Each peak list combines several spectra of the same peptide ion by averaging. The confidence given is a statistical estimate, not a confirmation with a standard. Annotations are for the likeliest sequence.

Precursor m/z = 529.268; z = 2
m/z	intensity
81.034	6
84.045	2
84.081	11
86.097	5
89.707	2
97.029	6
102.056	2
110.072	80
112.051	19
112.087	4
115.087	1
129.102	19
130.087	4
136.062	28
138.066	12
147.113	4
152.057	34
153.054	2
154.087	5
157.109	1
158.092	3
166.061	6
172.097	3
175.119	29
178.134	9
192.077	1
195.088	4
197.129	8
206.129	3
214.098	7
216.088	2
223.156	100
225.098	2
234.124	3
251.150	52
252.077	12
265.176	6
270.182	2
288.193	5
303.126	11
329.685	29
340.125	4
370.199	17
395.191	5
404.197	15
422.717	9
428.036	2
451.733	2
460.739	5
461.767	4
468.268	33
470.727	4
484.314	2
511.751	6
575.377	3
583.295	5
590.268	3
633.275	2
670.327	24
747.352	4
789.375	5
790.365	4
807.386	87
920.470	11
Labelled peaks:
175.119  y1
468.268  y4
583.295  y5
670.327  y6
807.386  y7
404.197  y7++
920.470  y8
460.739  y8++
251.150  b2
590.268  b5
157.109  y1-H2O
158.092  y1-NH3
789.375  y7-H2O
790.365  y7-NH3
395.191  y7-H2O++
451.733  y8-H2O++
370.199  b3-H2O
223.156  a2
195.088  GH internal
225.098  HS internal
340.125  HSD internal
86.097  imm(L/I)
110.072  imm(H)
112.087  imm(R-NH3)
Hits:
#1 HIHSDVGHR | 99%
Mods: none; Formula: C44H68N18O13; Calculated monoisotopic mass: 1056.5213 Da; Bonds covered: 6 of 8; Species: Escherichia coli; Order taken from the database: V6-H8

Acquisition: Sample source (organism): Escherichia coli. MS/MS fragmentation: HCD.